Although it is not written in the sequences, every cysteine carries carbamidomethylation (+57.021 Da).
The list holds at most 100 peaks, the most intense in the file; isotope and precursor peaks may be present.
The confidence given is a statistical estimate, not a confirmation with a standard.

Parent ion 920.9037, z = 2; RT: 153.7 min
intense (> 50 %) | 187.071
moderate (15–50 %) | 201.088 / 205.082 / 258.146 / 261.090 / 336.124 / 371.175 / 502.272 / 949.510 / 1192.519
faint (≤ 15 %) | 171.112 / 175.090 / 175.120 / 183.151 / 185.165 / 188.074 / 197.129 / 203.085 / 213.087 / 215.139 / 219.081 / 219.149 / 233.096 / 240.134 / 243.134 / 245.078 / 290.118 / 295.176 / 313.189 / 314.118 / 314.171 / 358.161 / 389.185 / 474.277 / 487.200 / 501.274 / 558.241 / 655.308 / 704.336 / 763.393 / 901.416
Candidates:
- GLSMISDMIDELEAMEG: 0.99
Mods: none
Precursor mass error: -0.6 ppm
Matched intensity: 76%
Bonds covered: 8 of 16
Protein match: Oligoendopeptidase F (pepF, Q5LTK1)
Observed mass: 1839.793 Da
Annotation: b2 (171.11), int AM-CO (175.09), y2-H2O (187.07), y2-H2O isotope (188.07), int EA (201.09), int AM (203.09), y2 (205.08), int EL-CO (215.14), int SM (219.08), int ME-CO (233.10), b3-H2O (240.13), int EL (243.13), int DE (245.08), b3 (258.15), int ME (261.09), int LEA (314.17), y3 (336.12), int IDE (358.16), b4-H2O (371.18), b4 (389.19), a5 (474.28), b5 (502.27), b7 (704.34), b11 (1192.52)

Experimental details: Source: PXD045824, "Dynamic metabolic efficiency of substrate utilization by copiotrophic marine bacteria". Species listed for the study: Alteromonas macleodii and Ruegeria pomeroyi DSS-3. Sample details: strain: DSS-3; material: cells; medium: acetate. Digestion was done with trypsin. Instrument of acquisition: Orbitrap Fusion.